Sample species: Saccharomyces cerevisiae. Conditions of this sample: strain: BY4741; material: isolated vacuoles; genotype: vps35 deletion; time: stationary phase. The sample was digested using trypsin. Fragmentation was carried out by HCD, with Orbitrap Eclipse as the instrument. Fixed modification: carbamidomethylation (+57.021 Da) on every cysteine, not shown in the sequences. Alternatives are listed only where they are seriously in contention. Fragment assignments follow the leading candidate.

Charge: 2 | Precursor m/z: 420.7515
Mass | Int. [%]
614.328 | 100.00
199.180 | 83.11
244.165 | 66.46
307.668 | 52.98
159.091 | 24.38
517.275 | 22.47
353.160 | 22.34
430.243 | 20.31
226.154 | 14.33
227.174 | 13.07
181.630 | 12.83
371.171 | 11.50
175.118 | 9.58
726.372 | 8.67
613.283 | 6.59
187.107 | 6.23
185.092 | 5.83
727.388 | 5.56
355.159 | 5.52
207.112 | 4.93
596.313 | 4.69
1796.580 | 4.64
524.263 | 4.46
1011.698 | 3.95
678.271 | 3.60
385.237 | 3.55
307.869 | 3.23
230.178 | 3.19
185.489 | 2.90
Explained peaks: 159.091 = immonium W; 185.092 = internal-PS; 199.180 = a2; 226.154 = y2-18; 227.174 = b2; 244.165 = y2; 307.668 = y5(2+); 353.160 = internal-PSW-18; 371.171 = internal-PSW; 430.243 = y3; 517.275 = y4; 596.313 = y5-18; 614.328 = y5
Potential peptides:
#1 LLPSWPK: 98%
Mods: none
Chemical formula: C42H65N9O9
Calculated mass: 839.4905 Da
Matched intensity: 83%
Bonds covered: 4 of 6
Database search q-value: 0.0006
Protein match: Protein SYG1 (SYG1, P40528)
Protein positions: 211-217
Precursor neutral mass: 839.488 Da
Order not fixed by the main ion series: P6-K7